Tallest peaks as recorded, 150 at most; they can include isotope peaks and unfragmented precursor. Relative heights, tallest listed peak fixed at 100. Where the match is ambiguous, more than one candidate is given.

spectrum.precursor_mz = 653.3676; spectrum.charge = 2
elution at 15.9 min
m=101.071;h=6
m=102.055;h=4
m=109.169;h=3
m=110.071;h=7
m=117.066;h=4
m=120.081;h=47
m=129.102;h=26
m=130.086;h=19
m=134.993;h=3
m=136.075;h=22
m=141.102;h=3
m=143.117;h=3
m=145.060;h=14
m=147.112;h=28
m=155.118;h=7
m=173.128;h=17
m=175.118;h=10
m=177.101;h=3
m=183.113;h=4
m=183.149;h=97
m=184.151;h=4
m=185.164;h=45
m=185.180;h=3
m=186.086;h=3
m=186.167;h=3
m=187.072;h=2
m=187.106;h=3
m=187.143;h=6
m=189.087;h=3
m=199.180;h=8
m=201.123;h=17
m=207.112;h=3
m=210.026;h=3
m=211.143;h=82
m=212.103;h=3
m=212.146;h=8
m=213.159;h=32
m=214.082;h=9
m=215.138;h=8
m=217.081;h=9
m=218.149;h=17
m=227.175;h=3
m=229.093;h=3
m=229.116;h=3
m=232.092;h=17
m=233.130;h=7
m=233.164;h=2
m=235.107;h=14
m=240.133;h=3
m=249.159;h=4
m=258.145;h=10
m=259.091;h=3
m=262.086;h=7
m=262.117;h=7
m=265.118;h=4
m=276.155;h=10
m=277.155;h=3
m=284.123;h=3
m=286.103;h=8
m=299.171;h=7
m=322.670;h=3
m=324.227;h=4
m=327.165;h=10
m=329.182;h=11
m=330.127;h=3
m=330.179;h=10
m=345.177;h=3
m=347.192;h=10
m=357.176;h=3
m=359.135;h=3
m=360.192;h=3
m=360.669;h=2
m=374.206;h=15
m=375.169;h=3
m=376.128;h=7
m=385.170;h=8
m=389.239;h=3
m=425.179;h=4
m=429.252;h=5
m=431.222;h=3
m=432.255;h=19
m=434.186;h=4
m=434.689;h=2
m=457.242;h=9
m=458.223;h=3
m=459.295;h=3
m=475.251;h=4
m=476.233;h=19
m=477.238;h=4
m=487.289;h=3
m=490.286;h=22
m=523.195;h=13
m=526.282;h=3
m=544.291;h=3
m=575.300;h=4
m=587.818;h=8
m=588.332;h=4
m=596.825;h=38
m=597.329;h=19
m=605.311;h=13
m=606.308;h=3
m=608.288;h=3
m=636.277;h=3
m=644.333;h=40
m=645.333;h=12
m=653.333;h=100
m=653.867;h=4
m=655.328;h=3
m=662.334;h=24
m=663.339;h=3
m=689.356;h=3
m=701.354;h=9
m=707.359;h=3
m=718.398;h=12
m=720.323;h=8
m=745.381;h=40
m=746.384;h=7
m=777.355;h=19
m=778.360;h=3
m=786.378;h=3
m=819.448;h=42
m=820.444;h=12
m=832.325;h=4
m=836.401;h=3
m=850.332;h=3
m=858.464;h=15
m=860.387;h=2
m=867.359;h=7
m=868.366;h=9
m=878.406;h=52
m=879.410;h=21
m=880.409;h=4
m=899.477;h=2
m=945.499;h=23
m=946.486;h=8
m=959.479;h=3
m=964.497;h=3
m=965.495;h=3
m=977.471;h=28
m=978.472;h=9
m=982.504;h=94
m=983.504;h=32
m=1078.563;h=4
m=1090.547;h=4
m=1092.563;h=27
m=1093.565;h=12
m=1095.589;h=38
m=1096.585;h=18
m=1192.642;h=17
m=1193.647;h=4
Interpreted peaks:
y1 147.112
y2 276.155
y3 389.239
y4 490.286
y5 605.311
y6 718.398
y7 819.448
y8 982.504
y9 1095.589
y10 1192.642
y10^2+ 596.825
b2 211.143
b3 324.227
b4 487.289
b5 588.332
y1-H2O 129.102
y1-NH3 130.086
y2-H2O 258.145
y8-H2O 964.497
y9-NH3 1078.563
y10-H2O^2+ 587.818
b8-H2O 899.477
a2 183.149
a4 459.295
int(PLY) 374.206
int(PLYT) 475.251
E immonium 102.055
Y immonium 136.075
a2 isotope 184.151
b2 isotope 212.146
y10^2+ isotope 597.329
y7 isotope 820.444
y8-H2O isotope 965.495
y8 isotope 983.504
y9 isotope 1096.585
y10 isotope 1193.647
Shortlist:
1. IPLYTIDTLEK (prob. 0.99)
Mods: none; Molecular formula: C61H100N12O19; Calculated mass: 1304.7228 Da; Share of listed intensity explained: 40%; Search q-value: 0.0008; Source protein: Ribosome biogenesis protein WDR12 homolog (wdr12, Q54W52); Residues: 409-419; Protein's organism: Dictyostelium discoideum; Measured neutral mass: 1304.721 Da; Order taken from the database: none
Apparently also in the isolation window: SGSIFNNM(ox)IVTDSVEEAK/3 at m/z 652.98, with b2 145.060, y2 218.149, b3 232.092, b4 345.177, y3 347.192, y4 476.233, y5 575.300, y6 662.334, b7 720.323, y7 777.355, b8 867.359, y8 878.406, y9 977.471

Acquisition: The study's record names Dictyostelium discoideum and Salmonella enterica subsp. enterica serovar Typhimurium str. 14028S. Sample details: fraction: gel slice 5. Proteins were proteolysed with trypsin. Peptides were fragmented with HCD and the spectra were recorded on Q Exactive.